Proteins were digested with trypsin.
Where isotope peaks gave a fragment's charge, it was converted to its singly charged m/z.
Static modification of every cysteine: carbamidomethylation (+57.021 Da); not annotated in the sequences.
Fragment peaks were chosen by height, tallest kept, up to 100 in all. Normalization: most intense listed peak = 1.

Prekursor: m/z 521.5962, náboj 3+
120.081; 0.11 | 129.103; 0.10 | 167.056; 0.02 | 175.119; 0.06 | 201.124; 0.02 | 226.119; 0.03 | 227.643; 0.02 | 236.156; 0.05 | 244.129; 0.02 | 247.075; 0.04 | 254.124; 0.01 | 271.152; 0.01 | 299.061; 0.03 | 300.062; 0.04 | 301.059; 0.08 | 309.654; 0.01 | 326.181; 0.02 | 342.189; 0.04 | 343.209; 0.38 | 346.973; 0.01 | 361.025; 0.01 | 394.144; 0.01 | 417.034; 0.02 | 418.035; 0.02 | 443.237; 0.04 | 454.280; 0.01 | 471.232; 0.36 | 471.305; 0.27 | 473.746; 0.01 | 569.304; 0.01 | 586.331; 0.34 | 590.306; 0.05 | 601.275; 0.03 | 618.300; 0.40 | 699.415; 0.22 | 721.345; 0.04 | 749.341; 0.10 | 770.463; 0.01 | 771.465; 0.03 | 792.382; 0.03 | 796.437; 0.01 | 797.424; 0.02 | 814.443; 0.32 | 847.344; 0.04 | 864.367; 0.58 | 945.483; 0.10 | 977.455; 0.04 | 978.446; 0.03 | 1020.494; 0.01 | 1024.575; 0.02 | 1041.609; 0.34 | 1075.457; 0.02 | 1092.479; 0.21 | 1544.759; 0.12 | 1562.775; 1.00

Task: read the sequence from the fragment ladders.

Converting the precursor at m/z 521.5962 (3+) to neutral mass gives 1561.767 Da.

The y-ion series, read from the C-terminus, with a start of 19.018 (water plus a proton):
y1 175.119: +156.101 = R
y3 343.209: +168.090 = a gap (could be A + P, in either order)
y4 471.305: +128.096 = K
y5 586.331: +115.026 = D
y6 699.415: +113.084 = L/I
y7 814.443: +115.028 = D
y8 945.483: +131.040 = M
End of the y ladder to MH+: 617.29 = unidentified residues

b series, read from the N-terminus, starting from a proton (1.007):
b ion 342.189: +341.182 = unidentified residues
b ion 471.232: +129.043 = E
b ion 618.300: +147.068 = F
b ion 749.341: +131.041 = M
b ion 864.367: +115.026 = D
b ion 977.455: +113.088 = L/I
b ion 1092.479: +115.024 = D

Together the steps give [341.182 Da]EFMDLDK[168.090 Da]R, with each open stretch written as its mass. Mass does not tell L from I, so L stands for either.

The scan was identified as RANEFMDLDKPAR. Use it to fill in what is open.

- RAN: calculated 341.181, observed 341.182
- PA: calculated 168.090, observed 168.090
The whole peptide comes to 1561.767 Da, against 1561.767 measured.

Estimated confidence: probable, 95%
Interpreted peaks: 120.08 = immonium F; 175.12 = y1; 227.64 = y4-NH3 2+; 236.16 = y4 2+; 244.13 = int DK; 247.08 = int MD; 309.65 = b5 2+; 326.18 = y3-NH3; 342.19 = b3; 343.21 = y3; 394.14 = int FMD; 443.24 = a4; 454.28 = y4-NH3; 471.23 = b4; 471.31 = y4; 569.30 = y5-NH3; 586.33 = y5; 590.31 = a5; 601.28 = b5-NH3; 618.30 = b5; 699.42 = y6; 721.35 = a6; 749.34 = b6; 796.44 = y7-H2O; 814.44 = y7; 847.34 = b7-NH3; 864.37 = b7; 945.48 = y8; 977.46 = b8; 1075.46 = b9-NH3; 1092.48 = b9; 1562.78 = p